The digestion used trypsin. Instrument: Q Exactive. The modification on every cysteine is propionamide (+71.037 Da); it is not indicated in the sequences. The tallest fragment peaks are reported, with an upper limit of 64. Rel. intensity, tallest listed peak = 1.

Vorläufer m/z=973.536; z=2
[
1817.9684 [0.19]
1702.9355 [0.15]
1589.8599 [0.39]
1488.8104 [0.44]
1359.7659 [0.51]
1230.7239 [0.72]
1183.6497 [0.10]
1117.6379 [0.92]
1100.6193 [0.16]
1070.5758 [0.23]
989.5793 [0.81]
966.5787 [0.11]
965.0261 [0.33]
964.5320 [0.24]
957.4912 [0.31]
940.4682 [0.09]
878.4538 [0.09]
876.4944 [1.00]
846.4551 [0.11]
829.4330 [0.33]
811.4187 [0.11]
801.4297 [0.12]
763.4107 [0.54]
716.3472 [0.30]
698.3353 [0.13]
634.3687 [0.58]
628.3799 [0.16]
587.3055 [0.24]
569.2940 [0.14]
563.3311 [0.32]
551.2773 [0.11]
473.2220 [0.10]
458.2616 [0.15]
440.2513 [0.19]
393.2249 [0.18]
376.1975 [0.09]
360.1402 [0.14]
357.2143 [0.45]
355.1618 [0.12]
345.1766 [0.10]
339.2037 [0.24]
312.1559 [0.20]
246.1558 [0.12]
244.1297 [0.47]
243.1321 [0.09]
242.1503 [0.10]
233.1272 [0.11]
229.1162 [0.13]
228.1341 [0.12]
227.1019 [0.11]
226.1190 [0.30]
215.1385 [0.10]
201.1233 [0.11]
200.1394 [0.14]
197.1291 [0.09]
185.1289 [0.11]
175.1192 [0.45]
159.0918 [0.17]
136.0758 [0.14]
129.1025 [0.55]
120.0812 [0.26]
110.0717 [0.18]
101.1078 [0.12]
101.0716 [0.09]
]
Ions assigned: 175.12 (y1 +R), 246.16 (y2 +A), 393.22 (y3 +F), 563.33 (y5 +GL), 634.37 (y6 +A), 763.41 (y7 +E), 876.49 (y8 +L), 989.58 (y9 +I), 1117.64 (y10 +Q), 1230.72 (y11 +L), 1359.77 (y12 +E), 1488.81 (y13 +E), 1589.86 (y14 +T), 1702.94 (y15 +L), 1817.97 (y16 +D), 244.13 (b2 +KD), 357.21 (b3 +L), 458.26 (b4 +T), 587.31 (b5 +E), 716.35 (b6 +E), 829.43 (b7 +L), 957.49 (b8 +Q), 1070.58 (b9 +I), 1183.65 (b10 +L), 376.20 (y3-NH3), 1100.62 (y10-NH3), 226.12 (b2-H2O), 227.10 (b2-NH3), 339.20 (b3-H2O), 440.25 (b4-H2O), 569.29 (b5-H2O), 698.34 (b6-H2O), 811.42 (b7-H2O), 940.47 (b8-NH3), 101.11 (a1), 964.53 (parent-H2O²⁺), 965.03 (parent-NH3²⁺), 197.13 (int. LT-H2O), 215.14 (int. LT), 242.15 (int. LQ), 243.13 (int. EL), 360.14 (int. TEE), 473.22 (int. LTEE), 101.07 (Q immonium), 120.08 (F immonium)
Shortlist:
* KDLTEELQILEAGLFAR: 0.99
Mods: none | Matched intensity: 82% | Bonds covered: 15 of 16